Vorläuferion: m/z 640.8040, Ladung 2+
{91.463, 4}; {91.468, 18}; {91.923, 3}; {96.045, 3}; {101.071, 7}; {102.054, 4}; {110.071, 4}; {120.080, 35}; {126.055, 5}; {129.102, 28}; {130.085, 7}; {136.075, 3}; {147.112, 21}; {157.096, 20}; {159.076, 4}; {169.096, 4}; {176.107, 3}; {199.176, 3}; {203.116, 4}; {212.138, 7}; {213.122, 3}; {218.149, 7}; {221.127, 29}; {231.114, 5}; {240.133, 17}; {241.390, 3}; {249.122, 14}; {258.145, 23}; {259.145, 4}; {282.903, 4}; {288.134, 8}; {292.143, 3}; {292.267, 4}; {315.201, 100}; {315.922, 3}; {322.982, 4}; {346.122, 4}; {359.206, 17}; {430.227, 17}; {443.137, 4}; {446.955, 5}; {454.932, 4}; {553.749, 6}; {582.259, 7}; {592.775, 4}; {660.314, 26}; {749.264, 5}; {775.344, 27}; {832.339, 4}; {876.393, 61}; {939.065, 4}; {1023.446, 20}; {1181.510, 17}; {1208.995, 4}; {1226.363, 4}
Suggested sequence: VGTFTDTEDPAK (confidence 0.99)
Modifications: none | Molecular formula: C55H85N13O22 | Monoisotopic mass: 1279.5932 Da | Precursor mass error: +0.2 ppm | Backbone bonds with an ion: 9 of 11 | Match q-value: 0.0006 | Protein: Retinol-binding protein 4 (RBP4, P02753) | Residues whose order the peaks leave open: V1-G2, T7-E8
Marked peaks: 102.054 (Imm-E), 120.080 (Imm-F), 129.102 (a2), 130.085 (y1-NH3), 147.112 (y1), 157.096 (b2), 159.076 (internal GT), 169.096 (internal PA), 218.149 (y2), 221.127 (internal TF-CO), 231.114 (internal TF-H2O), 240.133 (b3-H2O), 249.122 (internal TF), 258.145 (b3), 315.201 (y3), 346.122 (internal DTE), 430.227 (y4), 553.749 (y10-H2O^2+), 582.259 (y11-H2O^2+), 660.314 (y6), 775.344 (y7), 876.393 (y8)

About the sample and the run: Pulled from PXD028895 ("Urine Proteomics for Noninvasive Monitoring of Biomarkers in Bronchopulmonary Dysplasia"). Species of origin: Homo sapiens. Experimental condition: material: urine; time: within 72 hours of birth; extract: MStern Blotting tryptic digest. Cleavage enzyme: trypsin. MS instrument: Q Exactive | fragmentation: HCD.